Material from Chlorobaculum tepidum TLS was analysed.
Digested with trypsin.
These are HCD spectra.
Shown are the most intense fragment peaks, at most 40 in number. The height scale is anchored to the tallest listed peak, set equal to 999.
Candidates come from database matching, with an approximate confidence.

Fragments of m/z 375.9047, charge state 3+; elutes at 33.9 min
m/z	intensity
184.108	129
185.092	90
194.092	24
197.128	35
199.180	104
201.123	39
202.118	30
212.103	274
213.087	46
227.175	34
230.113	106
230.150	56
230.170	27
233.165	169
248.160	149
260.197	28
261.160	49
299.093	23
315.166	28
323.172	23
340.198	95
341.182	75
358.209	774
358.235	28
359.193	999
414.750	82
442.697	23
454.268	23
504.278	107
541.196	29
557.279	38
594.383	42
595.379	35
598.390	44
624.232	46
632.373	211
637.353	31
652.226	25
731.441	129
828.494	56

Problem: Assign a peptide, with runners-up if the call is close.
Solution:
1. LIAPVKESLR [0.99]

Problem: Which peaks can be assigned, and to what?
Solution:
- y3-NH3, 358.209
- y5, 632.373
- y6, 731.441
- y4, 504.278
- a2, 199.180
- y7²⁺, 414.750
- y7, 828.494
- b2, 227.175
- internal PVKE, 454.268

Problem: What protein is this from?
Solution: Glycosyl transferase, group 1 family protein (CT0839, Q8KE51), residues 56 to 65.

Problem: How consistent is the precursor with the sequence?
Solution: m/z (calc) = 375.9045; error = +0.5 ppm.

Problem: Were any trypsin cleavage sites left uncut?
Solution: 1, after K6.

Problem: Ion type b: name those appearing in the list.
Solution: b2.